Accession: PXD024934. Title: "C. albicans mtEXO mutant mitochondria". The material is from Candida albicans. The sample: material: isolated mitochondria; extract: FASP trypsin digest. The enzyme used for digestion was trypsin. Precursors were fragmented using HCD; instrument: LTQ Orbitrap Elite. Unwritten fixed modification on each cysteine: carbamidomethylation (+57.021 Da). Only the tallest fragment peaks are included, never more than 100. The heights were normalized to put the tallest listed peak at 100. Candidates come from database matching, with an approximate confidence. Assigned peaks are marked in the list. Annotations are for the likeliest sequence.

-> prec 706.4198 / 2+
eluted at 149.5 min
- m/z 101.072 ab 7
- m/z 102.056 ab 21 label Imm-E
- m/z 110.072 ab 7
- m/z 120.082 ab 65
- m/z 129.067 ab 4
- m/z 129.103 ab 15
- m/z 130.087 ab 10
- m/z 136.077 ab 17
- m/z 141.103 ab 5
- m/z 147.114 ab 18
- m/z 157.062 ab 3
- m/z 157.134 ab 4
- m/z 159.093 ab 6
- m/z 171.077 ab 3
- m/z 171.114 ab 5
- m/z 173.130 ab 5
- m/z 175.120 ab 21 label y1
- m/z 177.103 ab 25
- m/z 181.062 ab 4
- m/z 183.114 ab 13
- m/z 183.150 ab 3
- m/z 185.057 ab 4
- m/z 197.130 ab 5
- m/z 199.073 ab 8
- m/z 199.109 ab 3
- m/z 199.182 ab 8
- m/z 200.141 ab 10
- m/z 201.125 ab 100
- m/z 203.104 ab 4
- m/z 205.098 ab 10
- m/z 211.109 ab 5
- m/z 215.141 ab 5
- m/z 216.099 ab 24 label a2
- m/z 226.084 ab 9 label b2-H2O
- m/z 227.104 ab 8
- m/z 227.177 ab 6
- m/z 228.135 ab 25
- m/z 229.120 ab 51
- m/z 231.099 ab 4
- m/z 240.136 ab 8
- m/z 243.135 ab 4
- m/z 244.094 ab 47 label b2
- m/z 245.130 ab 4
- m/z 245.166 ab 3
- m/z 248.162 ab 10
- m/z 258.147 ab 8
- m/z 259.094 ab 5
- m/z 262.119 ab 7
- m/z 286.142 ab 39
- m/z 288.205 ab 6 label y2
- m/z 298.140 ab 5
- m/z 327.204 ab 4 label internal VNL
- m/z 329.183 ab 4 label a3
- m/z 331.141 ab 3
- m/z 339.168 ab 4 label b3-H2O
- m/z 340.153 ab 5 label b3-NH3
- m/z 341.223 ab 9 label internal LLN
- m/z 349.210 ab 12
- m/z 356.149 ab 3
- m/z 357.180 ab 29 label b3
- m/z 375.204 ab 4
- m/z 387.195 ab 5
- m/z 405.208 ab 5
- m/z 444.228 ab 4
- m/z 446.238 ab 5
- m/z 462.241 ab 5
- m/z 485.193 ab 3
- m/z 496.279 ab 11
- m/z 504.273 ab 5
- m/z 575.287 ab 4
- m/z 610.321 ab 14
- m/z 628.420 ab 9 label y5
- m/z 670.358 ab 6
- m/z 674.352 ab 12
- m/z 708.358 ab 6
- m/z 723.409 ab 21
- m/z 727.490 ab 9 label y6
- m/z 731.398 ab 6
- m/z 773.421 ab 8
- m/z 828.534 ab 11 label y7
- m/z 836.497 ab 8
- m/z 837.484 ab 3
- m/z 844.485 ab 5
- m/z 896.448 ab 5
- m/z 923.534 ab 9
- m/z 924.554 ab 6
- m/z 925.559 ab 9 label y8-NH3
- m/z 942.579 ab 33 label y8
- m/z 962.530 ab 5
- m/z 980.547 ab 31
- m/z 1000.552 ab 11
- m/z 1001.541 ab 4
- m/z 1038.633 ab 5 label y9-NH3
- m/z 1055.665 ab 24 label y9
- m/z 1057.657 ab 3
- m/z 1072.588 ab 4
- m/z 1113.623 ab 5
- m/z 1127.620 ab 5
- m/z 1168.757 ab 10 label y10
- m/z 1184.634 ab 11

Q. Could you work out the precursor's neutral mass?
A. Neutral mass = 2 × (m/z − 1.00728) = 1410.825 Da.

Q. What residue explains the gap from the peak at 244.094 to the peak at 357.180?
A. Observed 113.086, residue mass 113.084, matched to leucine or isoleucine (L/I).

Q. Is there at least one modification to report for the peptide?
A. No, none.

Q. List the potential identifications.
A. NELLNTVNLILR
Conf.: 0.99
Probable second peptide in the scan: DLGFGSILNFTTK, 2+, precursor 706.88. Ions: y1 147.114, b2 229.120, y2 248.162, b3 286.142, y3 349.210, y4 496.279, y5 610.321, y6 723.409, y7 836.497, y9 980.547, y10 1127.620, y11 1184.634